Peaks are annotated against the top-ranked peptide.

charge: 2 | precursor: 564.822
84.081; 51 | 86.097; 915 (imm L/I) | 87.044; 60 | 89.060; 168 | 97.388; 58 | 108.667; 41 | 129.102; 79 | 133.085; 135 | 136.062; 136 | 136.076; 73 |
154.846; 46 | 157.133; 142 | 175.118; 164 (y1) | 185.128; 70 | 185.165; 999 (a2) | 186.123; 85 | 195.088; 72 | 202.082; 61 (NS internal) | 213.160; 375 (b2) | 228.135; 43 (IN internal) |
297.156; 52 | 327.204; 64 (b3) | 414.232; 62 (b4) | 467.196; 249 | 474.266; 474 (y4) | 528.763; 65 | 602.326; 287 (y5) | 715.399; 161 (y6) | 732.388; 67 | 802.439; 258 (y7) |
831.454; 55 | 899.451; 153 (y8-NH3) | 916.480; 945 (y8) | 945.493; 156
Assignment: VINSLQPTTR
Probability: 99%
Molecular formula: C48H85N15O16; Bonds covered: 6 of 9; Source protein: Target of rapamycin complex 1 subunit TCO89 (TCO89, Q08921); Residues: 771-780; Organism: Saccharomyces cerevisiae; Precursor neutral mass: 1127.629 Da

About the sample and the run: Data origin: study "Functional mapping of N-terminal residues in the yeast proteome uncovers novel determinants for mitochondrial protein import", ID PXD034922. Species: Saccharomyces cerevisiae. Conditions of this sample: strain: BY4741; material: cells; genotype: ARD1-protein A tagged; treatment: bait Ard1p (NatA); extract: IgG affinity purification of translating ribosomes (sel-TRAP). Digestion: trypsin. Note that the data were acquired on Q Exactive with HCD fragmentation.